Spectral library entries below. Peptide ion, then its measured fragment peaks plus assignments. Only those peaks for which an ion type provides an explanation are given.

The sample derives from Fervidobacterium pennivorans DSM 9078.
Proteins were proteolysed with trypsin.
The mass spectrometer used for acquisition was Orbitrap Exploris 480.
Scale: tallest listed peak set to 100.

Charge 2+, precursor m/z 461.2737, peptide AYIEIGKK
129.102	92	y1-H2O
130.087	15	y1-NH3
136.076	100	imm(Y)
147.113	24	y1
207.113	93	a2
235.107	33	b2
275.208	7	y2
299.208	7	int. IGK
332.230	16	y3
344.222	4	y6(2+)
348.191	4	b3
356.220	2	int. IEI
406.197	3	int. YIE
425.755	3	y7(2+)
445.312	27	y4
556.343	9	y5-H2O
574.356	34	y5
687.438	64	y6
850.503	9	y7
Certainty: confident, 99%

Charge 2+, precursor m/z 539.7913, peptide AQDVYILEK
129.102	44	y1-H2O
130.086	11	y1-NH3
136.076	100	imm(Y)
147.113	24	y1
172.108	3	a2
183.077	16	b2-NH3
200.103	17	b2
258.145	4	y2-H2O
276.157	5	y2
315.131	6	b3
378.168	15	int. DVY
389.239	14	y3
495.266	5	y8-H2O(2+)
502.320	8	y4
665.387	11	y5
764.452	5	y6
879.486	19	y7
990.510	7	y8-NH3
Certainty: confident, 99%

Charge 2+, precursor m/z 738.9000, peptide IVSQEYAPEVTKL
136.076	100	imm(Y)
185.165	90	a2
213.160	35	b2
260.197	12	y2
326.170	13	int. PEV
361.243	15	y3
460.319	6	y4
686.406	60	y6
720.362	5	b6
757.453	19	y7
774.361	17	b7-NH3
920.503	26	y8
1049.555	22	y9
1160.578	6	y10-NH3
1177.595	4	y10
1264.646	38	y11
1363.714	8	y12
Certainty: confident, 99%

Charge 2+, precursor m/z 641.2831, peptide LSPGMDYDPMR
127.087	9	int. PG-CO
136.076	6	imm(Y)
155.081	46	int. PG
157.098	3	int. SP-CO
167.081	2	int. SP-H2O
173.128	18	a2
175.119	14	y1
185.092	3	int. SP
189.068	1	int. GM
201.123	11	b2
224.104	1	int. SPG-H2O
242.114	4	int. SPG
247.074	1	int. MD
286.121	9	int. PGM
304.096	1	int. GMD
385.201	1	y3-H2O
386.185	6	y3-NH3
394.126	2	int. DYD
401.149	20	int. PGMD
403.212	100	y3
518.240	9	y4
541.225	61	y9(2+)
564.215	2	int. PGMDY
584.741	3	y10(2+)
679.239	20	int. PGMDYD
681.304	30	y5
796.328	37	y6
927.368	29	y7
967.369	1	y8-NH3
984.389	77	y8
1081.442	26	y9
1168.467	3	y10
Certainty: confident, 99%